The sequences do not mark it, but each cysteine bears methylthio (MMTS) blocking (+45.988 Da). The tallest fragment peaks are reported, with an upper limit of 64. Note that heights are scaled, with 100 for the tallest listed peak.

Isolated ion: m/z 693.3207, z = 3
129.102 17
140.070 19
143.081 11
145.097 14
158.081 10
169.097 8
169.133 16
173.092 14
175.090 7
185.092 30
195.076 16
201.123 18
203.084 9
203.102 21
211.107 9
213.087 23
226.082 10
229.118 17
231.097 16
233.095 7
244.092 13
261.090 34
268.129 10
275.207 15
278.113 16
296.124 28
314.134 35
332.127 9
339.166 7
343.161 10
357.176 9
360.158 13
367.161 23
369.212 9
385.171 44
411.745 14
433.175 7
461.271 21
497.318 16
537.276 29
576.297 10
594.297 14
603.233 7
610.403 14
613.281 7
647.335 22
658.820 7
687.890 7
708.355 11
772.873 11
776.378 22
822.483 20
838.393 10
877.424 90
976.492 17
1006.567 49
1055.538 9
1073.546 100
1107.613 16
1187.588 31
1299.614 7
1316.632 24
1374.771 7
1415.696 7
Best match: ETTAMEVENPVTEADGEKK
Posterior probability: 0.99
Modifications: none; Chemical formula: C85H140N22O36S; Precursor mass error: -5.7 ppm; Explained intensity: 69%; Bond coverage: 14 of 18; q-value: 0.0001; Source protein: Nucleolar protein 56 (AXG93_2415s1090, A0A176VUP9); Taxon: Marchantia polymorpha; Neutral mass: 2076.940 Da; Order taken from the database: E1-T2, T3-A4, G16-E17
Ions assigned:
ion	m/z
y10	1073.546
y8	877.424
b4-H2O	385.171
b3-H2O	314.134
internal-ME	261.090
y11	1187.588
y10^2+	537.276
y12	1316.632
b2-H2O	213.087
y7	776.378
y6	647.335
a2	203.102
y4	461.271
internal-VT	201.123
y9	976.492
internal-EV	229.118
y1-H2O	129.102
b2	231.097
y2	275.207
internal-TA-CO	145.097
y11^2+	594.297
internal-TA	173.092
internal-MEV	360.158
internal-EN	244.092
y13^2+	708.355
y14^2+	772.873
y5	576.297
y15^2+	838.393
internal-VEN	343.161
internal-EN-H2O	226.082
y10-H2O	1055.538
internal-AM	203.084
internal-EV-H2O	211.107
internal-AME	332.127
internal-ME-CO	233.095
internal-AM-CO	175.090
y12^2+	658.820
y13	1415.696
internal-PVTEAD	613.281
y12-NH3	1299.614
internal-TAME	433.175

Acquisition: Material from Marchantia polymorpha was analysed. Protease for the digest: trypsin. Recorded with HCD fragmentation (instrument: Orbitrap Exploris 480).